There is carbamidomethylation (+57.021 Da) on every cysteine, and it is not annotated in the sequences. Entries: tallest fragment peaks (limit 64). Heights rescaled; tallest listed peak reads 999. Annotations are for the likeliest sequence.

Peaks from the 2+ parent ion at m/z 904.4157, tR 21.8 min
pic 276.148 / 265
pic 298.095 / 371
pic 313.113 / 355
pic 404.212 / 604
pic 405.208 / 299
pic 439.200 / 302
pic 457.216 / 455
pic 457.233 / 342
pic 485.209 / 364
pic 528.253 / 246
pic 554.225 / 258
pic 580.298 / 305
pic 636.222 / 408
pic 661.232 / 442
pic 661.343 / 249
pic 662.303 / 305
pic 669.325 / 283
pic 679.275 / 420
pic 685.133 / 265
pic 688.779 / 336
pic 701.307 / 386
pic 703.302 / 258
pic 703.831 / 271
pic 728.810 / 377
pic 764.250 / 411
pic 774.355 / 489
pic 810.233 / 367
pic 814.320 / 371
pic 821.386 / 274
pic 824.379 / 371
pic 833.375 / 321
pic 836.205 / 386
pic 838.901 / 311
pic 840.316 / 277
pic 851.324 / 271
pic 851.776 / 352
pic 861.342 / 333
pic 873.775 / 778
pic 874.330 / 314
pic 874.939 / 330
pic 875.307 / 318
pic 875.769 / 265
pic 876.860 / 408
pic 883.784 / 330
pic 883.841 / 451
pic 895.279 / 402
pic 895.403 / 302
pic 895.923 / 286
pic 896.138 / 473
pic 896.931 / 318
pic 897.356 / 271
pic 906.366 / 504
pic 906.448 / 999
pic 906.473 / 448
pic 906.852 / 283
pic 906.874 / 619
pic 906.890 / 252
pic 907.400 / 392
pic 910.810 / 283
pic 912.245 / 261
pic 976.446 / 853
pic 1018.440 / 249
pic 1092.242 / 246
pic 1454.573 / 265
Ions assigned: 976.446 = y10 | 404.212 = y4 | 774.355 = y15(2+) | 457.216 = a4 | 485.209 = b4 | 457.233 = y5-H2O | 895.403 = precursor-H2O(2+) | 554.225 = b5-H2O | 661.343 = y7 | 1018.440 = b9
Assignment: YPSHSFIGEESVAAGEK (strong)
PTMs: none
Monoisotopic mass: 1806.8424 Da
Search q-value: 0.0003
Precursor neutral mass: 1806.817 Da
Residues whose order the peaks leave open: Y1-P2, S3-H4, S5-I7, G8-E9, S11-A13, A14-K17

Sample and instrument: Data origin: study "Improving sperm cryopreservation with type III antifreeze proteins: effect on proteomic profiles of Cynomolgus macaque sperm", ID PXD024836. Experimental condition: organism: Macaca fascicularis; material: sperm. Cleavage enzyme: trypsin. Source instrument: timsTOF Pro.